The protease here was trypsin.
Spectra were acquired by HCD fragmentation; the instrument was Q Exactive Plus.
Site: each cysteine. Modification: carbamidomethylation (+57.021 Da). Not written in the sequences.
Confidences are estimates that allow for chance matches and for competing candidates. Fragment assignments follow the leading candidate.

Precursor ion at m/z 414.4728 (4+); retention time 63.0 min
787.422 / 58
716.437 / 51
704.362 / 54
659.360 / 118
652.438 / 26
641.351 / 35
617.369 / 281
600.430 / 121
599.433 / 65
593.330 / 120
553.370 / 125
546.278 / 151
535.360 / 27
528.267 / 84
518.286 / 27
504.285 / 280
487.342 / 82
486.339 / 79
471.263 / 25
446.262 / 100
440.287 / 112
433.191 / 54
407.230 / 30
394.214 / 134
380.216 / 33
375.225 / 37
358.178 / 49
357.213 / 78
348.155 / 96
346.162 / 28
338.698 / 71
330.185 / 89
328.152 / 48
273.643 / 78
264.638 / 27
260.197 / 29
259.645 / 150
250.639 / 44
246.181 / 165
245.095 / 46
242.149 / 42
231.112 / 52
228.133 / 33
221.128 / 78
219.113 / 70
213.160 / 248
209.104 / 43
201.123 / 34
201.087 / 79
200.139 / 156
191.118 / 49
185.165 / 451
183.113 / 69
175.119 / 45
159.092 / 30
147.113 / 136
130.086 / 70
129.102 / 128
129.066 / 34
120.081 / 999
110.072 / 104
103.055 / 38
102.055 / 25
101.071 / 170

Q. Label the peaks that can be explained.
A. y1 +K = 147.113, y2 +V = 246.181, y3 +E = 375.225, y4 +A = 446.262, y5 +F = 593.330, b2 +HA = 209.104, b3 +H = 346.162, b4 +S = 433.191, b5 +I = 546.278, b5++ = 273.643, b6 +L = 659.360, b6++ = 330.185, b7 +Q = 787.422, b7++ = 394.214, y1-H2O = 129.102, y1-NH3 = 130.086, y3-H2O = 357.213, y6-NH3 = 704.362, b3-H2O = 328.152, b5-H2O = 528.267, b5-H2O++ = 264.638, b6-H2O = 641.351, a5 = 518.286, int(SI-H2O) = 183.113, int(FA-CO) = 191.118, int(AE) = 201.087, int(SI) = 201.123, int(FA) = 219.113, int(LQ) = 242.149, int(FAE) = 348.155, Q immonium = 101.071, E immonium = 102.055, H immonium = 110.072, F immonium = 120.081

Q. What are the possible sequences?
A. HAHSILQFQFAEVK 99%
Looks chimeric with: LVLPM(ox)IK (2+, m/z 415.27): b2 = 213.160, y2 = 260.197, y3 = 407.230, y4 = 504.285, y5 = 617.369, y6 = 716.437